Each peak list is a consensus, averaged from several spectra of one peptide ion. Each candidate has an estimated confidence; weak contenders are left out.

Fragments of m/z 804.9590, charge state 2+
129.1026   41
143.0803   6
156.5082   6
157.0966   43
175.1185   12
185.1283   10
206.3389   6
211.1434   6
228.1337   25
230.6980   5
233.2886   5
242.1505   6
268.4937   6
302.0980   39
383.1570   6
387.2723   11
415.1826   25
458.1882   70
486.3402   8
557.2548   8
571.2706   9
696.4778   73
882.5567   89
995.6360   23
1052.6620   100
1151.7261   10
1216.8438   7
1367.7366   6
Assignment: (carb)-LADDVGIWPLVVIR [almost certain]
Calculated monoisotopic mass: 1607.9035 Da
Explained intensity: 84%
Source protein: Protein YrdA (yrdA, P0A9W9)
Residues whose order the peaks leave open: P9-L10, V12-I13
Marked peaks:
129.1026 → a1
157.0966 → b1
175.1185 → y1
211.1434 → int(PL)
228.1337 → b2
302.0980 → int(ADD)
387.2723 → y3
458.1882 → b4
486.3402 → y4
557.2548 → b5
696.4778 → y6
882.5567 → y7
995.6360 → y8
1052.6620 → y9
1151.7261 → y10

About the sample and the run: Sample origin: Escherichia coli. How were the ions fragmented? By HCD.